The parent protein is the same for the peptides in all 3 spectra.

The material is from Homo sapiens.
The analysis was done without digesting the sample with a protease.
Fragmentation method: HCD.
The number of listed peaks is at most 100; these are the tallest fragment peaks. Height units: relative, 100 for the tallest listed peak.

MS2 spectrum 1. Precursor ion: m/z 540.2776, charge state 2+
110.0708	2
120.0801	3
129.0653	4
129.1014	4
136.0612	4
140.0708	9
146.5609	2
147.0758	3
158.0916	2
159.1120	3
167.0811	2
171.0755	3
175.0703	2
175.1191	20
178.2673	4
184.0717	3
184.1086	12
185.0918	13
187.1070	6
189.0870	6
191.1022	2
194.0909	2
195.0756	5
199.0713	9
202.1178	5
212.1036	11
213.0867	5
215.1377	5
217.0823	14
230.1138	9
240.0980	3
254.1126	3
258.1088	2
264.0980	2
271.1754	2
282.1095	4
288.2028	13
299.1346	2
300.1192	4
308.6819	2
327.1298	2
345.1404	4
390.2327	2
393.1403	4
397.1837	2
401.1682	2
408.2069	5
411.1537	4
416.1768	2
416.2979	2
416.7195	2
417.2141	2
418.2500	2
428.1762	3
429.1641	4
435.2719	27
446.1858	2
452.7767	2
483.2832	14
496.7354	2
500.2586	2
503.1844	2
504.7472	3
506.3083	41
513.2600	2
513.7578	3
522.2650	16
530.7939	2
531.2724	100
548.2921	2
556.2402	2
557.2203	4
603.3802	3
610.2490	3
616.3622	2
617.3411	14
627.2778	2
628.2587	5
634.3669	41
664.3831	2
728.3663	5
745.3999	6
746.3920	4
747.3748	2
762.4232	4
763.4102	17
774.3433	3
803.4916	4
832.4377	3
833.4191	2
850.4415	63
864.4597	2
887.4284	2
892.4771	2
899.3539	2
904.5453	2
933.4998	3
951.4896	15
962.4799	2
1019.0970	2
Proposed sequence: QTSEQAFLR [very high, 99%]
Peak labels: 120.0801 = imm. F; 158.0916 = y1-NH3; 171.0755 = int TS-H2O; 175.1191 = y1; 189.0870 = int TS; 199.0713 = int SE-H2O; 202.1178 = a2; 212.1036 = b2-H2O; 213.0867 = b2-NH3; 217.0823 = int SE; 230.1138 = b2; 240.0980 = int EQ-H2O; 258.1088 = int EQ; 271.1754 = y2-NH3; 288.2028 = y2; 299.1346 = b3-H2O; 300.1192 = b3-NH3; 327.1298 = int SEQ-H2O; 345.1404 = int SEQ; 416.1768 = int SEQA; 416.7195 = y7-H2O(2+); 417.2141 = y7-NH3(2+); 428.1762 = b4-H2O; 429.1641 = b4-NH3; 435.2719 = y3; 446.1858 = b4; 506.3083 = y4; 531.2724 = prec-H2O(2+); 556.2402 = b5-H2O; 557.2203 = b5-NH3; 617.3411 = y5-NH3; 627.2778 = b6-H2O; 628.2587 = b6-NH3; 634.3669 = y5; 745.3999 = y6-H2O; 763.4102 = y6; 774.3433 = b7-H2O; 832.4377 = y7-H2O; 833.4191 = y7-NH3; 850.4415 = y7; 887.4284 = b8-H2O; 951.4896 = y8

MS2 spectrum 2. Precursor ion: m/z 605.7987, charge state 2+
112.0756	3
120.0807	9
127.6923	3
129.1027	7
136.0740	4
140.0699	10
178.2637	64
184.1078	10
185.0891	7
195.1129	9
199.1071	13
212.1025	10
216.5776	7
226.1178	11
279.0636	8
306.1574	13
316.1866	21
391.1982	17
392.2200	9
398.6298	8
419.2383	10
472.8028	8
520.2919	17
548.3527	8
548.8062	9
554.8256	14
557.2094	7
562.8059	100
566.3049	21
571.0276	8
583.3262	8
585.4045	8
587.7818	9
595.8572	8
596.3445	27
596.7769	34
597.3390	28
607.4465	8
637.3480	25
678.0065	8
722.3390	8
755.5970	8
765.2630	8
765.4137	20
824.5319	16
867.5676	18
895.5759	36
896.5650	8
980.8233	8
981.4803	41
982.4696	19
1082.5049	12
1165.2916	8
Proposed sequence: QTSEQAFLRM [very high, 99%]
Peak labels: 120.0807 = imm. F; 212.1025 = b2-H2O; 306.1574 = y2; 419.2383 = y3; 557.2094 = b5-NH3; 566.3049 = y4; 637.3480 = y5; 765.4137 = y6; 981.4803 = y8

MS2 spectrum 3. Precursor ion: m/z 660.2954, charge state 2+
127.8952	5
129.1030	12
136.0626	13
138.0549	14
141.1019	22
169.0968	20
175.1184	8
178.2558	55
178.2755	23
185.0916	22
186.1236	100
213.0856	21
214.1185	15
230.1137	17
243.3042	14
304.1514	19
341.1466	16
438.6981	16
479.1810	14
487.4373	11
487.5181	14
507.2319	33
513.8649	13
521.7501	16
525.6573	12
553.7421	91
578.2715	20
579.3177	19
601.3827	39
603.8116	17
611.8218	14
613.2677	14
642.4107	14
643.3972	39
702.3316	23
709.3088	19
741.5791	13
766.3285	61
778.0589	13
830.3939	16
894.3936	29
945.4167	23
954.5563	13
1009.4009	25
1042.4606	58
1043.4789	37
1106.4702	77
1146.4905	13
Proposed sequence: NVPDQGMAGM(ox)QR [very high, 99%]
Peak labels: 175.1184 = y1; 186.1236 = a2; 214.1185 = b2; 341.1466 = int PDQ; 507.2319 = y4; 553.7421 = y10(2+); 578.2715 = y5; 702.3316 = y7-CH4SO; 709.3088 = y6; 766.3285 = y7; 830.3939 = y8-CH4SO; 894.3936 = y8; 945.4167 = y9-CH4SO; 1009.4009 = y9; 1106.4702 = y10

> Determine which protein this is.
Unconventional myosin-If (MYO1F, O00160).

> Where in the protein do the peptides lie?
QTSEQAFLR (533-541), QTSEQAFLRM (533-542), NVPDQGMAGMQR (1009-1020).

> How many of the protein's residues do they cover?
22 out of 1098 residues (2%).